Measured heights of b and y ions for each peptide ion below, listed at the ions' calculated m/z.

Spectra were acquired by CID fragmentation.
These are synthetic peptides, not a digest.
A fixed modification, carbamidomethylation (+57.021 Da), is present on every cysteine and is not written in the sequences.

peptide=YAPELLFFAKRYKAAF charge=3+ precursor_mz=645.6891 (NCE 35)
(235.1077,5) b2
(624.8480,3) y10++
(681.3901,5) y11++
(737.9321,8) y12++
(802.4534,5) y13++
(850.9798,100) y14++
(886.4984,5) y15++

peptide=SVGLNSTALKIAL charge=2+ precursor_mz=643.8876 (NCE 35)
(187.1077,2) b2
(203.1390,16) y2
(244.1292,6) b3
(316.2231,11) y3
(357.2133,7) b4
(444.3181,51) y4
(471.2562,9) b5
(486.2797,15) b10++
(522.3266,23) y10++
(542.8217,47) b11++
(550.8373,24) y11++
(557.4021,22) y5
(558.2882,10) b6
(578.3402,100) b12++
(600.3715,3) y12++
(628.4392,19) y6
(659.3359,3) b7
(729.4869,16) y7
(730.3730,13) b8
(816.5189,19) y8
(843.4570,26) b9
(930.5618,36) y9
(971.5520,43) b10
(1043.6459,9) y10
(1084.6361,82) b11
(1100.6674,24) y11
(1155.6732,15) b12

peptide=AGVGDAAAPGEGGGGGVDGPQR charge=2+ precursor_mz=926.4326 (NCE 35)
(400.1827,3) b5
(457.2518,14) y4
(471.2198,2) b6
(542.2569,4) b7
(572.2787,3) y5
(613.2940,17) b8
(620.2892,3) y14++
(655.8078,2) y15++
(728.3686,1) y7
(785.3900,2) y8
(812.8691,2) y19++
(842.4115,2) y9
(862.4033,2) y20++
(896.4108,6) b11
(899.4330,3) y10
(956.4544,9) y11
(1067.4752,1) b14
(1085.4971,1) y12
(1142.5184,2) y13
(1239.5713,100) y14
(1280.5865,3) b17
(1310.6084,19) y15
(1381.6455,6) y16
(1395.6135,8) b18
(1452.6350,3) b19

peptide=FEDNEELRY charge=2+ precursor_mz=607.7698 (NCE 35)
(182.0812,6) y1
(277.1183,38) b2
(338.1823,43) y2
(355.1794,2) y5++
(392.1452,11) b3
(451.2664,33) y3
(469.7143,1) y7++
(506.1881,9) b4
(517.2329,82) b8++
(534.2357,3) y8++
(580.3090,46) y4
(635.2308,11) b5
(709.3515,18) y5
(764.2733,6) b6
(823.3945,19) y6
(877.3574,8) b7
(938.4214,100) y7
(1033.4585,17) b8
(1067.4640,6) y8

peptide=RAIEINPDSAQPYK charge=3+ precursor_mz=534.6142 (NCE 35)
(228.1455,5) b2
(292.1818,5) b5++
(341.2296,5) b3
(347.1819,1) y6++
(349.2032,10) b6++
(407.2289,16) y3
(453.2218,100) y8++
(455.2431,6) b8++
(470.2722,22) b4
(498.7591,6) b9++
(510.2433,13) y9++
(566.7853,3) y10++
(583.3562,16) b5
(598.3069,8) b11++
(606.3246,4) y5
(693.3566,13) y6
(697.3992,52) b6
(728.3650,9) b13++
(808.3835,3) y7
(905.4363,26) y8

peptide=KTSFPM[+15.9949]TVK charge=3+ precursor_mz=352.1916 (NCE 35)
(147.1128,11) y1
(230.1499,6) b2
(281.1552,14) b5++
(296.1622,100) y5++
(317.1819,17) b3
(347.2289,33) y3
(369.6964,6) y6++
(405.1967,8) b7++
(454.7310,11) b8++
(464.2504,86) b4
(494.2643,17) y4
(591.3171,36) y5

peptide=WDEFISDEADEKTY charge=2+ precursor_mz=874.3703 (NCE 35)
(283.1288,7) y2
(302.1135,7) b2
(411.2238,11) y3
(431.1561,10) b3
(540.2664,12) y4
(578.2245,14) b4
(655.2933,13) y5
(691.3086,27) b5
(723.8172,3) y12++
(726.3304,13) y6
(733.3095,1) b12++
(778.3406,4) b6
(783.8334,31) b13++
(855.3730,15) y7
(893.3676,7) b7
(970.4000,17) y8
(1022.4102,8) b8
(1057.4320,100) y9
(1093.4473,9) b9
(1170.5161,32) y10
(1208.4742,15) b10
(1317.5845,18) y11
(1337.5168,16) b11
(1446.6271,11) y12
(1465.6118,26) b12
(1561.6541,3) y13
(1566.6594,1) b13

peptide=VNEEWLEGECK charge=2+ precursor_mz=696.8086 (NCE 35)
(214.1186,10) b2
(307.1435,25) y2
(343.1612,17) b3
(436.1860,8) y3
(472.2038,22) b4
(493.2075,100) y4
(590.2530,5) y9++
(622.2501,85) y5
(647.2744,16) y10++
(658.2831,28) b5
(735.3342,74) y6
(771.3672,30) b6
(900.4098,40) b7
(921.4135,86) y7
(957.4312,7) b8
(1050.4561,44) y8
(1086.4739,18) b9
(1179.4987,52) y9
(1246.5045,8) b10
(1293.5416,6) y10

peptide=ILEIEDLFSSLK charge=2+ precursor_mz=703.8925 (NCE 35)
(227.1754,34) b2
(260.1969,8) y2
(347.2289,40) y3
(347.7103,4) y6++
(356.2180,32) b3
(434.2609,29) y4
(469.3021,23) b4
(469.7451,5) y8++
(526.2871,2) y9++
(581.3293,43) y5
(590.8084,15) y10++
(598.3447,16) b5
(647.3505,21) y11++
(694.4134,70) y6
(713.3716,6) b6
(809.4404,46) y7
(826.4557,18) b7
(938.4829,78) y8
(973.5240,18) b8
(1051.5670,69) y9
(1060.5562,38) b9
(1147.5881,7) b10
(1180.6096,100) y10
(1260.6722,6) b11
(1293.6936,3) y11